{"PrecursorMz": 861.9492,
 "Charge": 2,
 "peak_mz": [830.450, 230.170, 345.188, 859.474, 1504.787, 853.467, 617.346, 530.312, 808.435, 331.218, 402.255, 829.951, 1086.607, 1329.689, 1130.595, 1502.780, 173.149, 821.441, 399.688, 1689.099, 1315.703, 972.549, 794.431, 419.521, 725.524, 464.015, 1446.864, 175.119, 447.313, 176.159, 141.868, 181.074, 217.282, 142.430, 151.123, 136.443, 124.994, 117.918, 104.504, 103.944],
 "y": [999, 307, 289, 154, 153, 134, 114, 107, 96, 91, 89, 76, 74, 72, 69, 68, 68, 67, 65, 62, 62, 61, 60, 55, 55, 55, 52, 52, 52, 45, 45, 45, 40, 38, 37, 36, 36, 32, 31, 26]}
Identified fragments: y1 at 175.119; tag ion at 230.170; b1 at 331.218; y3-CH4SO at 345.188; b2 at 402.255; b3 at 530.312; b4 at 617.346; parent-CH4SO^2 at 829.951; b6 at 859.474; b7 at 972.549; b8 at 1086.607
Assignment: [TMT6plex]-TAQSLEINLDSM[Oxidation]R
Probability correct: 99%
Close rivals: none close
PTMs: a TMT 6/10/11-plex tag on the N-terminus and oxidation on M12
Elemental formula: C68[13C]4H124N19[15N]O26S
Error: +1.0 ppm
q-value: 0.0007
Measured neutral mass: 1721.884 Da
Order taken from the database: L5-E6, L9-M12

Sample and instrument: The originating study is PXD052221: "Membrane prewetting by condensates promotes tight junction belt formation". organism=Canis lupus familiaris. APEX2 biotin-phenol labelling, SP3 digestion with trypsin, TMT10plex labelling, high-pH fractionation into 6 fractions, nanoLC on Orbitrap Fusion Lumos, data-dependent acquisition. Recorded for this sample: strain: MDCK-II. Peptides were produced with trypsin as the protease. The mass spectrometer used for acquisition was Orbitrap Fusion Lumos.